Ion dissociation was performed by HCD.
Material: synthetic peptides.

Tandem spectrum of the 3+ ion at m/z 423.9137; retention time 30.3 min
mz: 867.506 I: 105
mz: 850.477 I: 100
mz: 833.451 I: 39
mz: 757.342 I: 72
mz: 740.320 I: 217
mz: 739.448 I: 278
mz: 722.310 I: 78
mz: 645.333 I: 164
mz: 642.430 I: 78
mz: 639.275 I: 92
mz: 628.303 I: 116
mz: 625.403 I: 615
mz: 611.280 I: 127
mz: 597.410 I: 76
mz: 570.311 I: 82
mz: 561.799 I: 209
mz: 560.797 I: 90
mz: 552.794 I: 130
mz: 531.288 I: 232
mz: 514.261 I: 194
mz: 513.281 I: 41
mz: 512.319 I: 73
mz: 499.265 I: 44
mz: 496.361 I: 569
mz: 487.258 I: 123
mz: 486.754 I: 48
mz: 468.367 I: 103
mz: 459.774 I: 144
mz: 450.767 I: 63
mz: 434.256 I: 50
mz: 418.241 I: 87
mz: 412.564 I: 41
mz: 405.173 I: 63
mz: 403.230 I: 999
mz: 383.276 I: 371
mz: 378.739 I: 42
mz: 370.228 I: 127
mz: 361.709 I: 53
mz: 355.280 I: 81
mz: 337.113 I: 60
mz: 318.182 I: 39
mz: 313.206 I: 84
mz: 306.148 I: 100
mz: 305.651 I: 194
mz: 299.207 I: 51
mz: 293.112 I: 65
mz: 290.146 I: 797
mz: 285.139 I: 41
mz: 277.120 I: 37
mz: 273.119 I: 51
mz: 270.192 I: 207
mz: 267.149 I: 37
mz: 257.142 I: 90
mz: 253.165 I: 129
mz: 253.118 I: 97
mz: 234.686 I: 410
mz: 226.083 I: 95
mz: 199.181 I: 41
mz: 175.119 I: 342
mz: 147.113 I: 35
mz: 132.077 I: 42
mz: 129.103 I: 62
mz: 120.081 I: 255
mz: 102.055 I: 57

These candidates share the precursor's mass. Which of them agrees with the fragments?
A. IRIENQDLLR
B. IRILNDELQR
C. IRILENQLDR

The peptide is IRILENQLDR (C). Matches among the b and y ions: 4 for A, 4 for B and 14 for C.

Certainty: 0.99
What each peak is:
* 403.230 = y3
* 290.146 = y2
* 625.403 = b5
* 496.361 = b4
* 383.276 = b3
* 175.119 = y1
* 739.448 = b6
* 531.288 = y4
* 270.192 = b2
* 514.261 = y4-NH3
* 645.333 = y5
* 253.165 = b2-NH3
* 370.228 = b6++
* 628.303 = y5-NH3
* 867.506 = b7
* 468.367 = a4
* 850.477 = b7-NH3
* 257.142 = y4-H2O++
* 418.241 = parent-NH3+++
* 313.206 = b5++
* 570.311 = y9-NH3++
* 355.280 = a3
* 597.410 = a5
* 512.319 = int RILE
* 757.342 = y6-NH3
* 102.055 = Imm-E
* 273.119 = y2-NH3
* 434.256 = b7++
* 513.281 = y4-H2O